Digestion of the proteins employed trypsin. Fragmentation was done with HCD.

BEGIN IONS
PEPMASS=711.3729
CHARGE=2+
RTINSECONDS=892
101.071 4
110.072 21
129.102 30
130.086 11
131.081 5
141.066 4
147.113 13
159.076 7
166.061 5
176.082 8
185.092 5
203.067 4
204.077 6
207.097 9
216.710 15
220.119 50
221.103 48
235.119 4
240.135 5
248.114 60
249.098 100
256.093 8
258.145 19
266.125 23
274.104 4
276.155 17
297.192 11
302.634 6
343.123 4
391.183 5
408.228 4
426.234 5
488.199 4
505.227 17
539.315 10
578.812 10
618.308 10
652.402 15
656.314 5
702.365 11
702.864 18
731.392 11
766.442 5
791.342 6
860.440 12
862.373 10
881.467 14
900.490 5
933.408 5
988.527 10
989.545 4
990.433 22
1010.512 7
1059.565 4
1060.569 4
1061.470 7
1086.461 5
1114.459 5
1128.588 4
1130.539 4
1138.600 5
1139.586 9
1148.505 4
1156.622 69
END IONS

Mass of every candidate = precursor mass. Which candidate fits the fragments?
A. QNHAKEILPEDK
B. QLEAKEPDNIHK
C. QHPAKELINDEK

It's C: QHPAKELINDEK.

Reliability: 0.99
Peak labels:
101.071: a1
110.072: H immonium
129.102: y1-H2O
130.086: y1-NH3
147.113: y1
235.119: internal HP
248.114: b2-H2O
249.098: b2-NH3
258.145: y2-H2O
266.125: b2
276.155: y2
297.192: internal PAK
391.183: y3
426.234: internal PAKE
488.199: y4-NH3
505.227: y4
539.315: internal PAKEL
578.812: y10++
618.308: y5
652.402: internal PAKELI
702.365: p-H2O++
702.864: p-NH3++
731.392: y6
860.440: y7
900.490: b8-NH3
988.527: y8
1059.565: y9
1060.569: y9 isotope
1128.588: b10-H2O
1138.600: y10-H2O
1139.586: y10-NH3
1156.622: y10